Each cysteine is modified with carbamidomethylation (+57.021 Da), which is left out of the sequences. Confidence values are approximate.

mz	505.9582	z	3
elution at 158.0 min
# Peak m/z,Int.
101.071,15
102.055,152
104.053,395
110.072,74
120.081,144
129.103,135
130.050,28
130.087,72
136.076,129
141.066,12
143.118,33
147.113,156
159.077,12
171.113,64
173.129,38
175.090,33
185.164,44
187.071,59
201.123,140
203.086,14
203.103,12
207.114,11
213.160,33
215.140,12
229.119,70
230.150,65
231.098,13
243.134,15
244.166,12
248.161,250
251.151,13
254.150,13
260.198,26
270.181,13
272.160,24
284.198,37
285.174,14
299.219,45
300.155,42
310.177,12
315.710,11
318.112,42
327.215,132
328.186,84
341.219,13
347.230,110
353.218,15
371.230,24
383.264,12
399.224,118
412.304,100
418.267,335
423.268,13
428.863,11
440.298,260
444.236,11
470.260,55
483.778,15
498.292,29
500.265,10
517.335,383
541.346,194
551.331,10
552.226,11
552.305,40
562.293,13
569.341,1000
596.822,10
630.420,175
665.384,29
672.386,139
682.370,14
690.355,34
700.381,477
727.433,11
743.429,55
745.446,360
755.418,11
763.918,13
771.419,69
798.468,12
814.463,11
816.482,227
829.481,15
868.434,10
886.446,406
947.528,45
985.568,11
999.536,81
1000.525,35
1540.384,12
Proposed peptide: RGIIEMADLVAVTK
Confidence: 99%
Also possible: none
PTMs: none
Formula: C66H118N18O20S
Monoisotopic mass: 1514.8490 Da
Precursor error: +2.5 ppm
Share of listed intensity explained: 88%
Bonds covered: 11 of 13
Neutral mass: 1514.853 Da
Stretches of unproven order: R1-I3
Explained peaks: 147.113 y1 | 248.161 y2 | 347.230 y3 | 418.267 y4 | 517.335 y5 | 630.420 y6 | 315.710 y6++ | 745.446 y7 | 816.482 y8 | 947.528 y9 | 327.215 b3 | 440.298 b4 | 569.341 b5 | 285.174 b5++ | 700.381 b6 | 771.419 b7 | 886.446 b8 | 999.536 b9 | 500.265 b9++ | 129.103 y1-H2O | 130.087 y1-NH3 | 230.150 y2-H2O | 201.123 y4-NH3++ | 727.433 y7-H2O | 798.468 y8-H2O | 423.268 b4-NH3 | 551.331 b5-H2O | 682.370 b6-H2O | 868.434 b8-H2O | 299.219 a3 | 412.304 a4 | 541.346 a5 | 672.386 a6 | 743.429 a7 | 143.118 internal GI-CO | 159.077 internal AD-CO | 171.113 internal GI | 175.090 internal MA-CO | 185.164 internal LV-CO | 187.071 internal AD | 203.086 internal MA | 213.160 internal LV | 215.140 internal IE-CO | 229.119 internal DL | 243.134 internal IE | 254.150 internal AVT-H2O | 270.181 internal VAV | 272.160 internal AVT | 284.198 internal GII | 300.155 internal ADL | 318.112 internal MAD | 328.186 internal DLV | 371.230 internal VAVT | 383.264 internal LVAV | 399.224 internal ADLV | 102.055 imm(E) | 104.053 imm(M)

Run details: The specimen is from Homo sapiens. Recorded for this sample: method: Q Exactive, LC-MS/MS. Digestion enzyme: trypsin. The experiment used HCD for fragmentation.